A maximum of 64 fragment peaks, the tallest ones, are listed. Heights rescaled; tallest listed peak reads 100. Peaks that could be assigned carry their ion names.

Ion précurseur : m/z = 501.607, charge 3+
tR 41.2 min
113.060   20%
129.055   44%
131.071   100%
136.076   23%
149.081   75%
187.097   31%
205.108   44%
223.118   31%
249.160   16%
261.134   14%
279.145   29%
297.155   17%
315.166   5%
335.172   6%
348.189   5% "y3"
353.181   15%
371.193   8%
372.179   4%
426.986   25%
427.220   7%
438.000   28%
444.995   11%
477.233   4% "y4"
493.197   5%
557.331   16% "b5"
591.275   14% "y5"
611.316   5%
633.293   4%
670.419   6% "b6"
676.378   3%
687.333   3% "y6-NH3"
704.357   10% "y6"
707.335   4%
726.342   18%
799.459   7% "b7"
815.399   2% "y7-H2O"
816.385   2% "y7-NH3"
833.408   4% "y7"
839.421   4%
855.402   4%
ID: KILSDIELNENSK, probable, 90%
Modified residues: none; Chemical formula: C64H111N17O24; Theoretical neutral mass: 1501.7988 Da; Bonds covered: 6 of 12; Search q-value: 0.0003; Source protein: Phosphoethanolamine N-methyltransferase (PMT, Q8IDQ9); Location: 46-58; Protein's organism: Plasmodium falciparum; Measured neutral mass: 1501.799 Da; Stretches of unproven order: K1-D5, N11-K13

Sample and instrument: This sample is of Plasmodium falciparum 3D7 origin. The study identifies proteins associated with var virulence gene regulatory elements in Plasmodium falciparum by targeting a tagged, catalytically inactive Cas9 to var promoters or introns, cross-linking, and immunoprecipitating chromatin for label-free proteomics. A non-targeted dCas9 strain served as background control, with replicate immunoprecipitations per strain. Sample conditions: strain: 3D7. Enzymatic digestion was performed using trypsin. Mass spectrometer: Q Exactive HF-X. Fragmentation method: HCD.